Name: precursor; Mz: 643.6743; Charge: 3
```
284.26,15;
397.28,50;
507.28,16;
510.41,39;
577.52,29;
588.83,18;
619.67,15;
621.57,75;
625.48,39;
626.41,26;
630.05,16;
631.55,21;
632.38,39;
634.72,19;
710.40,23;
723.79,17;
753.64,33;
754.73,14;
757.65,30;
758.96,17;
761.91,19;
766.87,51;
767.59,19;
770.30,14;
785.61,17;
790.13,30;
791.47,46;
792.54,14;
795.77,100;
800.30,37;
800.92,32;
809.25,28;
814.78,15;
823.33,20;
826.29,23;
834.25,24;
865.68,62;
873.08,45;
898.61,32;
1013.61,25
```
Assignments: 284.26 y2 +VR[Label:13C(6)15N(4)]; 397.28 y3 +I; 510.41 y4 +I; 753.64 y6 +DQ; 785.61 b7; 898.61 b8 +I; 1013.61 b9 +D; 588.83 b10(2+) +Y; 766.87 b13(2+) +DQI; 873.08 b15(2+) +IV; 507.28 b9(2+) or y8-H2O(2+); 710.40 b12(2+) or b6-H2O; 754.73 y6 M+1
Peptide matches:
  K[Label:13C(6)15N(2)]ALEDYGIDYDQIIVR[Label:13C(6)15N(4)]	very strong, 99%
Calculated mass: 1928.0010 Da | Mass error: +0.0 ppm | Cleavages seen: 8 of 15 | Source protein: Universal stress protein family protein (NWMN_1600, A0A0H3K8R0) | Residues: 69-84 | Species: Staphylococcus aureus | Precursor neutral mass: 1928.001 Da | Residues whose order the peaks leave open: K1-G7, D11-Q12

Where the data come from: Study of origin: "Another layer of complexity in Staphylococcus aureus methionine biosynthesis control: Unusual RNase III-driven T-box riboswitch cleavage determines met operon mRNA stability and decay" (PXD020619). The sample was obtained from Staphylococcus aureus subsp. aureus str. Newman. Digested with trypsin. Ion dissociation was performed by CID. Fragments were measured at unit resolution, so match them within 0.5 m/z.